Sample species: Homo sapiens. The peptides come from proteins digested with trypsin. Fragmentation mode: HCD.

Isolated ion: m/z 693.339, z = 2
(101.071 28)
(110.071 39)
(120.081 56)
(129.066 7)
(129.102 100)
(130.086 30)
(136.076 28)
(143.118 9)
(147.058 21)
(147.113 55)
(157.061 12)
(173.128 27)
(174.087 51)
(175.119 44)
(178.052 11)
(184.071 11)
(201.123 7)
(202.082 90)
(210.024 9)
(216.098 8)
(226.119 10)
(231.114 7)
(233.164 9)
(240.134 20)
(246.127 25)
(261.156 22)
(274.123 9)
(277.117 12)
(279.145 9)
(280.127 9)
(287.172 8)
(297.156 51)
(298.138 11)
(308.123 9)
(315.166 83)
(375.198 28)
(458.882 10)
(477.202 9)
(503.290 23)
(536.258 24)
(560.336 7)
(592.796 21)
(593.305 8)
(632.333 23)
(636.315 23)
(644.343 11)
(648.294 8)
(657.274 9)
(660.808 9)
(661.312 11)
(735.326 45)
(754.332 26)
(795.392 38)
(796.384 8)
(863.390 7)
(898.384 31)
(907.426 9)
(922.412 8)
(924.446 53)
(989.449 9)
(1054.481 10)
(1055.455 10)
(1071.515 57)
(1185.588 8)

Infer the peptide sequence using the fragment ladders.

Precursor m/z = 693.339, charge = 2+, neutral mass = 1384.663 Da.

y ladder (C-terminus first), start = water + proton (19.018):
y1 147.113: +128.095 = K
y2 261.156: +114.043 = N
y3 375.198: +114.042 = N
y4 503.290: +128.092 = K
y5 632.333: +129.043 = a gap consistent with E
y6 795.392: +163.059 = Y
y7 924.446: +129.054 = E
y8 1071.515: +147.069 = F
Taking the last y ion from MH+ leaves 314.16 = maybe K + W, or Q + W; order not shown

The b ions, taken from the N-terminus, build up from a proton (1.007):
b2 202.082: +201.075 = maybe N + S; order not shown
b3 315.166: +113.084 = L/I
b(n) 754.332: +439.166 = an unresolved gap

From these steps alone: [gap 201.075]LFEY[gap 129.043]KNNK. L is written for L/I.

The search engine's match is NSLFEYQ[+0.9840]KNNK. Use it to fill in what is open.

201.075: NS, 201.075 by calculation
129.043: Q[+0.9840], 129.043 by calculation
The peptide's calculated mass is 1384.662 Da.

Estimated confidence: 0.99
Peak identities: immonium F (120.081) | y1-H2O (129.102) | y1-NH3 (130.086) | immonium Y (136.076) | y1 (147.113) | int(SL-CO) (173.128) | a2 (174.087) | b2-H2O (184.071) | int(SL) (201.123) | b2 (202.082) | y2 (261.156) | int(FE) (277.117) | a3 (287.172) | b3-H2O (297.156) | b3-NH3 (298.138) | b3 (315.166) | y3 (375.198) | y4 (503.290) | y8++ (536.258) | y9++ (592.796) | y5 (632.333) | y10++ (636.315) | b6 (754.332) | y6 (795.392) | y7-NH3 (907.426) | y7 (924.446) | y8-NH3 (1054.481) | y8 (1071.515)